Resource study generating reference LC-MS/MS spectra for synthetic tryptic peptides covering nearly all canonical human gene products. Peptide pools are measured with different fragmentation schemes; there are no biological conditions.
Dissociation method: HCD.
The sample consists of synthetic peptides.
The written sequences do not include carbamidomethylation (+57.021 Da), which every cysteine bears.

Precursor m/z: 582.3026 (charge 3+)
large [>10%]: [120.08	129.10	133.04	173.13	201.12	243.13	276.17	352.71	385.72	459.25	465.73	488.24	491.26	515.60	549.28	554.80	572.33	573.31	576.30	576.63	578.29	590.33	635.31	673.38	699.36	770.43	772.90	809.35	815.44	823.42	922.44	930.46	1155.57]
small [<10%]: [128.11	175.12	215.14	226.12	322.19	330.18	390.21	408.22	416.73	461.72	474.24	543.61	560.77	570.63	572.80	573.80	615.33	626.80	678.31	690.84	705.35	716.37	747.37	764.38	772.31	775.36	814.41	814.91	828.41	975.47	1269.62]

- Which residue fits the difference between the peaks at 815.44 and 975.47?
  Spacing 160.03 -> cysteine (C) with carbamidomethylation, residue mass 160.03.

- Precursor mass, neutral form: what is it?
  Mass (neutral) 1743.886 Da, computed as (m/z − 1.00728) × 3.

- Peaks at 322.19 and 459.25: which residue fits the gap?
  Observed difference: 137.06. Matching residue: histidine (H). Residue mass: 137.06.

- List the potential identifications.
  VTFKNPQCPTLHFR
Conf.: almost certain

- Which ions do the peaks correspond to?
  120.08 → F immonium
133.04 → C(cam) immonium
173.13 → a(2)
175.12 → y(1)
201.12 → b(2)
215.14 → internal TL
226.12 → internal PQ
276.17 → internal FK
322.19 → y(2)
330.18 → b(3)-H2O
385.72 → y(6)++
390.21 → internal FKN
408.22 → b(7)++
459.25 → y(3)
465.73 → y(7)++
488.24 → b(8)++
491.26 → internal TFKN
515.60 → y(12)+++
549.28 → y(13)+++
572.33 → y(4)
576.30 → p-H2O+++
576.63 → p-NH3+++
578.29 → y(9)++
590.33 → b(5)
626.80 → y(10)-NH3++
635.31 → y(10)++
673.38 → y(5)
690.84 → y(11)-NH3++
699.36 → y(11)++
764.38 → y(12)-NH3++
770.43 → y(6)
772.90 → y(12)++
814.41 → y(13)-H2O++
814.91 → y(13)-NH3++
815.44 → b(7)
823.42 → y(13)++
930.46 → y(7)
975.47 → b(8)
1155.57 → y(9)
1269.62 → y(10)